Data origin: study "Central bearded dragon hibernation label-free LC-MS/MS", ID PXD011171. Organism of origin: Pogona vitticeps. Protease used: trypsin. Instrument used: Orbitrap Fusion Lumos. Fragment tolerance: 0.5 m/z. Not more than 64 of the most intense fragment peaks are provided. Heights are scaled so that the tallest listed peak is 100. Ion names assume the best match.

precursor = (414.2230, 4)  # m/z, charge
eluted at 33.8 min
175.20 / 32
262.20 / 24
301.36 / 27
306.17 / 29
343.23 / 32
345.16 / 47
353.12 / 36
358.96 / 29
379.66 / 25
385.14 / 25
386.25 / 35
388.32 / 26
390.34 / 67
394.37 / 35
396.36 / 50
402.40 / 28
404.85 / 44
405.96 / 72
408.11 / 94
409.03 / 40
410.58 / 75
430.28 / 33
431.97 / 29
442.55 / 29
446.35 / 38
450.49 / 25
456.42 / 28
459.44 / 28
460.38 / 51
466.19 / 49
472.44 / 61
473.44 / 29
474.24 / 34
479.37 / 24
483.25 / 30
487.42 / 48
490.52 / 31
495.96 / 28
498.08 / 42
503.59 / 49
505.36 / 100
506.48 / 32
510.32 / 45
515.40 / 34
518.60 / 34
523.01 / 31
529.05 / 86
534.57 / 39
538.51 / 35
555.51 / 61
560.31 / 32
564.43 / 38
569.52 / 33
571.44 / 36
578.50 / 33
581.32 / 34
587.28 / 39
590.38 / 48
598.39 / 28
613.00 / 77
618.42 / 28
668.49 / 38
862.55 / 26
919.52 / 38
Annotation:
m/z 175.20: y1
m/z 262.20: y2
m/z 390.34: y3
m/z 505.36: y4
m/z 618.42: y5
m/z 862.55: y7
m/z 431.97: y7++
m/z 919.52: y8
m/z 460.38: y8++
m/z 529.05: y9++
m/z 564.43: y10++
m/z 613.00: y11++
m/z 301.36: b3
m/z 430.28: b4
m/z 598.39: b6
m/z 402.40: a4
m/z 506.48: y4 13C
Hits:
#1 KATEPAHGPFIDKSR: 99%
PTMs: none
Mass error: -0.3 ppm
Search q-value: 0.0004
From protein: Microtubule-actin cross-linking factor 1 isoform X1 (MACF1, A0ABM5ETG1)
Species: Pogona vitticeps